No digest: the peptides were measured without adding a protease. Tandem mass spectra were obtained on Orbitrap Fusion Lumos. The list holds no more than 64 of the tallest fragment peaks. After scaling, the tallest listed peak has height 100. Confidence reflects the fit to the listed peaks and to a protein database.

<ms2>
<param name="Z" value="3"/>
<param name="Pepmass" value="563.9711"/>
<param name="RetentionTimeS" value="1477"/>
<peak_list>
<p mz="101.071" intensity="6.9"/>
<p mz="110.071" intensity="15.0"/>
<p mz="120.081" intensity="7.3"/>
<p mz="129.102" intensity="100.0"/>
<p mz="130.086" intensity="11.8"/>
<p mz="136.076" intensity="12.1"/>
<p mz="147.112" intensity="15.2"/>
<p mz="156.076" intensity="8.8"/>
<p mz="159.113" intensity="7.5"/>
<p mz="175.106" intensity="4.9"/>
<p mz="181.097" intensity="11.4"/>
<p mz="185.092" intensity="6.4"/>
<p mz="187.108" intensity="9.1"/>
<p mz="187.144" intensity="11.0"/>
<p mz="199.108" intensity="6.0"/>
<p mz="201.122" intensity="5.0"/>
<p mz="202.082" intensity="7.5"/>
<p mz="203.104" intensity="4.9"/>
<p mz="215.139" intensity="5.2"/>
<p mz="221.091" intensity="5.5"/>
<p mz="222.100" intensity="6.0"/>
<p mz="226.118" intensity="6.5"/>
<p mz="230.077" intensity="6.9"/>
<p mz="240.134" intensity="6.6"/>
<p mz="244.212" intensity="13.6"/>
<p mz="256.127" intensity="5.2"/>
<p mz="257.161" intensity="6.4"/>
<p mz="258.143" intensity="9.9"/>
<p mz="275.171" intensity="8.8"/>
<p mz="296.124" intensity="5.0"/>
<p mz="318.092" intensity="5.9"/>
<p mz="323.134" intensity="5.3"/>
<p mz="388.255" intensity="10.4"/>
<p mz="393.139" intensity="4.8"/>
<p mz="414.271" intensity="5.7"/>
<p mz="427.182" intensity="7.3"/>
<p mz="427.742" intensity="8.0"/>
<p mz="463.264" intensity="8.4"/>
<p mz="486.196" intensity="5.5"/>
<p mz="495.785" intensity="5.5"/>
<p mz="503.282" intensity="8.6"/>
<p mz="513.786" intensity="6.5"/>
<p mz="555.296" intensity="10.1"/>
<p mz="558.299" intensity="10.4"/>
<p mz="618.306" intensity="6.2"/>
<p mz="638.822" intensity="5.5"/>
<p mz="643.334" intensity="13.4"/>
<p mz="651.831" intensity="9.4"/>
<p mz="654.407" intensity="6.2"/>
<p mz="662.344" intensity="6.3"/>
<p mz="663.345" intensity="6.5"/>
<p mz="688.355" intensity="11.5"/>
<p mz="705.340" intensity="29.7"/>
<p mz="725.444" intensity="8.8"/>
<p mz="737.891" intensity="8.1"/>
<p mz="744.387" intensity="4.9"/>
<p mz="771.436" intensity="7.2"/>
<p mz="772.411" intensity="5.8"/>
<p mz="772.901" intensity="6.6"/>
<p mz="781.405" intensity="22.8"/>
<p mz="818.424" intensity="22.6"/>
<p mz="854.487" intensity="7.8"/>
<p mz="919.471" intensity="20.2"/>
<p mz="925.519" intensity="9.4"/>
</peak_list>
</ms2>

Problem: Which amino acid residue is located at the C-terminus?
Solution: K (lysine).

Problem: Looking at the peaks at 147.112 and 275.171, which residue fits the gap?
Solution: The distance between the peaks is 128.059, which fits the residue mass of glutamine (Q), 128.059.

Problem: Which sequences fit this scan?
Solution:
  KSVVNDKTLSDDLQK [0.99]

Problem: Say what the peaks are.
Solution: immonium Q 101.071 | y1-H2O+ 129.102 | y1-NH3+ 130.086 | y1+ 147.112 | int(SV-CO) 159.113 | int(SV) 187.108 | int(TL-CO) 187.144 | b2-NH3+ 199.108 | int(LS) 201.122 | int(ND-CO) 202.082 | int(TL) 215.139 | int(ND) 230.077 | y2-H2O+ 257.161 | y2-NH3+ 258.143 | y2+ 275.171 | int(SDD) 318.092 | y3+ 388.255 | b4+ 414.271 | b8-H2O++ 427.742 | y4+ 503.282 | prec-NH3+++ 558.299 | y5+ 618.306 | y11++ 638.822 | b6+ 643.334 | b12++ 651.831 | y12++ 688.355 | y6+ 705.340 | y13++ 737.891 | b7+ 771.436 | y14++ 781.405 | y7+ 818.424 | y8+ 919.471

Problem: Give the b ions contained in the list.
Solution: b4, b6, b7 and b12.